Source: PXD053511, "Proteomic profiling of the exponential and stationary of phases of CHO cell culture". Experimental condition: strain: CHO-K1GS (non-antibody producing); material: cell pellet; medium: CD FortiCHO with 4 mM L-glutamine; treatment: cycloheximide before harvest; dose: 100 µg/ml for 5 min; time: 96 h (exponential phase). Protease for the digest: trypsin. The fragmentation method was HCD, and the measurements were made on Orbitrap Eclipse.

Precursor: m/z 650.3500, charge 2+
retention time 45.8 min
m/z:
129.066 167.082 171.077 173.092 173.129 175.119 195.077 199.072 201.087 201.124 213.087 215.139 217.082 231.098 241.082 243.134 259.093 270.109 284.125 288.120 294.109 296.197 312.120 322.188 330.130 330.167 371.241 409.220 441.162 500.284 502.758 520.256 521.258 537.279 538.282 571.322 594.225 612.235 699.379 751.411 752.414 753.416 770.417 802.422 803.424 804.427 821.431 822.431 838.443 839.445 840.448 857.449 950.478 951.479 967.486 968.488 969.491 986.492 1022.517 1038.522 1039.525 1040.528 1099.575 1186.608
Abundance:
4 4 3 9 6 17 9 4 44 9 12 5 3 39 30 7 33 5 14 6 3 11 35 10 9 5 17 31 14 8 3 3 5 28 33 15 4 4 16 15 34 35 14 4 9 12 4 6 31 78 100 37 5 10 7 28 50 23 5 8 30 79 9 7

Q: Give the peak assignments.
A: y1 +R = 175.119, y3 +PV = 371.241, y4 +E = 500.284, y5 +A = 571.322, y6 +Q = 699.379, y7 +A = 770.417, y8 +S = 857.449, y9 +E = 986.492, y10 +L = 1099.575, y11 +S = 1186.608, b2 +LS = 201.124, y8-H2O = 839.445, y9-H2O = 968.488, b3-H2O = 296.197, a2 = 173.129, internal ESA-H2O = 270.109, internal ESA = 288.120, internal SLE = 330.167

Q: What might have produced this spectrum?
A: LSLESAQAEPVR (confidence 99%)
Probably mixed in: EEAESTLQSFR/2 at m/z 648.81, with b2 = 259.093, y2 = 322.188, b3 = 330.130, y3 = 409.220, y4 = 537.279, y6 = 751.411, y7 = 838.443, y8 = 967.486, y9 = 1038.522